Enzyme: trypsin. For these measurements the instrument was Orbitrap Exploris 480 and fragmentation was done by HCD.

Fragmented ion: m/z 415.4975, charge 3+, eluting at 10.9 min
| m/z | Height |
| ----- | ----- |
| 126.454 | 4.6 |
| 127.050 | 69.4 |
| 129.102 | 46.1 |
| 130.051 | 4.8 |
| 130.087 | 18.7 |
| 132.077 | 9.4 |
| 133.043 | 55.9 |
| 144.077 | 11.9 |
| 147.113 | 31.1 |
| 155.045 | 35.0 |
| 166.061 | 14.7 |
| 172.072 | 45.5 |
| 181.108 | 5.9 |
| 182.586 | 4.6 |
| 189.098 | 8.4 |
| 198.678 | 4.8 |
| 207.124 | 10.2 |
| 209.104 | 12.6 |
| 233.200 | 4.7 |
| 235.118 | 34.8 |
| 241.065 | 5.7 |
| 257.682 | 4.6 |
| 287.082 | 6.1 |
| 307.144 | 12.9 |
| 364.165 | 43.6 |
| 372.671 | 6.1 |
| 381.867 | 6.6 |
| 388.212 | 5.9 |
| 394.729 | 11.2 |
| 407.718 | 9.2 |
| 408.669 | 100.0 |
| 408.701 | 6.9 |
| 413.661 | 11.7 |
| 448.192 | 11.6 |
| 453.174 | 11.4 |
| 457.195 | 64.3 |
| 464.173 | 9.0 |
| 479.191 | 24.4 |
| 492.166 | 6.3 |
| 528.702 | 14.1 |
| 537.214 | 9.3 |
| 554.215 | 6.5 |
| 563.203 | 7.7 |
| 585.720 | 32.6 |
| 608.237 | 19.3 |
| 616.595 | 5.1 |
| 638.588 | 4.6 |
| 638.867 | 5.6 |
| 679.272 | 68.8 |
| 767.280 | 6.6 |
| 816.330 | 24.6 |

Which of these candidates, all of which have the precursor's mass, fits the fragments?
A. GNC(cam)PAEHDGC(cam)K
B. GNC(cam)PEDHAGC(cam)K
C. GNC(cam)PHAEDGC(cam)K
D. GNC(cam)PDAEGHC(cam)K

Which one? C, GNC(cam)PHAEDGC(cam)K.

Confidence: firm, 99%
Peak annotations: y1-H2O+ at 129.102; y1-NH3+ at 130.087; imm C(cam) at 133.043; a2+ at 144.077; y1+ at 147.113; b2-NH3+ at 155.045; b2+ at 172.072; internal HA-CO at 181.108; y3++ at 182.586; internal PH-CO at 207.124; internal HA at 209.104; internal PH at 235.118; y2+ at 307.144; y3+ at 364.165; y7++ at 408.669; y8-H2O++ at 448.192; internal HAED at 453.174; y8++ at 457.195; y4+ at 479.191; y9-NH3++ at 528.702; y9++ at 537.214; y10-NH3++ at 585.720; y5+ at 608.237; y6+ at 679.272; y7+ at 816.330